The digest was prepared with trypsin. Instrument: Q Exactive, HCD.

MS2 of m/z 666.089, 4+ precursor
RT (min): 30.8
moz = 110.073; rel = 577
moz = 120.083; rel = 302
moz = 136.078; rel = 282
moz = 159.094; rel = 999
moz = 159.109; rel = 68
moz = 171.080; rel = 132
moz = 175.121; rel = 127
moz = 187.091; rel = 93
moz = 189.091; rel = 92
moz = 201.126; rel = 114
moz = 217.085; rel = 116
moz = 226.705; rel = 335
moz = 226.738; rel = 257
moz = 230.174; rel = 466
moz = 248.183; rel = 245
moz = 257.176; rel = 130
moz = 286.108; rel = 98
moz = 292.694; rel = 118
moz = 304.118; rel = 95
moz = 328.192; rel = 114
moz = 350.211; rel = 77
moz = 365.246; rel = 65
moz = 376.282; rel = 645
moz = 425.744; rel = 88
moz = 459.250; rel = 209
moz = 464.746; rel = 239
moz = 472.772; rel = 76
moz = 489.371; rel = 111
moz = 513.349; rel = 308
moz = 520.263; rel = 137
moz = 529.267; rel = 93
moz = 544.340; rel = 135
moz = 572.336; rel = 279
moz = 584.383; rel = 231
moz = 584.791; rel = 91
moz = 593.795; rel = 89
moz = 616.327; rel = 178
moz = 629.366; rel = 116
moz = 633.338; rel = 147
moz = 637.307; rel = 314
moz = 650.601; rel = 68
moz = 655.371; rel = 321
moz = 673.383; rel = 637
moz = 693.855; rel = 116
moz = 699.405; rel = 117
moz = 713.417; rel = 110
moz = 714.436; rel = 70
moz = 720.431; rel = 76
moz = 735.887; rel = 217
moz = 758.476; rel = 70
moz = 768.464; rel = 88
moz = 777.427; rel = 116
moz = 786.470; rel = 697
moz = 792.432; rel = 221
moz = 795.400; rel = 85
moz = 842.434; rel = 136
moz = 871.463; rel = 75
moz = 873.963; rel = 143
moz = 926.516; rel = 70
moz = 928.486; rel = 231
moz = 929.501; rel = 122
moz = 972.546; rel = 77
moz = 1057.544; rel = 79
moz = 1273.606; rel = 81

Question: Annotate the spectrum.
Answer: 376.282 y1+ +K[TMT6plex]; 513.349 y2+ +H; 257.176 y2++; 584.383 y3+ +A; 292.694 y3++; 699.405 y4+ +D; 350.211 y4++; 871.463 y6+ +GD; 928.486 y7+ +G; 464.746 y7++; 1057.544 y8+ +E; 529.267 y8++; 593.795 y9++ +E; 1273.606 y10+ +S; 637.307 y10++; 693.855 y11++ +I; 459.250 b2+ +[TMT6plex]-DN; 572.336 b3+ +L; 673.383 b4+ +T; 786.470 b5+ +L; 972.546 b6+ +W; 520.263 y8-H2O++; 584.791 y9-H2O++; 655.371 b4-H2O+; 768.464 b5-H2O+; 544.340 a3+; 758.476 a5+; 171.080 internal TS-H2O; 189.091 internal TS; 201.126 internal IS; 217.085 internal SE; 286.108 internal TSD-H2O; 304.118 internal TSD; 110.073 immonium H; 159.094 immonium W; 230.174 tag ion; 929.501 y7+ iso1

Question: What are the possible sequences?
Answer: [TMT6plex]-DNLTLWTSDISEEGGDDAHK[TMT6plex] (0.99)

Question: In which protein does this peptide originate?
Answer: 14-3-3-like protein GF14 mu (GRF9, Q96299), residues 229 to 248 (not unique: other genes encoding it, 1).

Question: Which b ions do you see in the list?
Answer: b2, b3, b4, b5 and b6.

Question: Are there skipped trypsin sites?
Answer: None present.